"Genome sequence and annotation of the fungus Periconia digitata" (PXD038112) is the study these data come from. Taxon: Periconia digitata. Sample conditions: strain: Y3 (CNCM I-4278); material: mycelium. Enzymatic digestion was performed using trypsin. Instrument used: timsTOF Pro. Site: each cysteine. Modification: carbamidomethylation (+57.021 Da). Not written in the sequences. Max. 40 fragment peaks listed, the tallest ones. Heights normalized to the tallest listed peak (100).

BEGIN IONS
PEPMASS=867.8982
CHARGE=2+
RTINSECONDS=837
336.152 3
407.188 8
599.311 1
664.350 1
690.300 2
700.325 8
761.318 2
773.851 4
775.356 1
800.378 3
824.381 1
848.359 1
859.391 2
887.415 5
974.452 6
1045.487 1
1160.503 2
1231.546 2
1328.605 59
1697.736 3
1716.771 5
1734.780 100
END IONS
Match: TSFAPADASSSNGPNSPK
Certainty: almost certain, 99%
Runners-up: n/a
Elemental formula: C72H111N21O29
Precursor error: -2.2 ppm
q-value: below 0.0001
Species: Periconia digitata
Ions assigned:
336.152,b(3)
407.188,b(4)
599.311,y(6)
690.300,b(7)
700.325,y(15)²⁺
773.851,y(16)²⁺
800.378,y(8)
848.359,b(9)
859.391,precursor-NH3²⁺
887.415,y(9)
974.452,y(10)
1045.487,y(11)
1160.503,y(12)
1231.546,y(13)
1328.605,y(14)
1734.780,precursor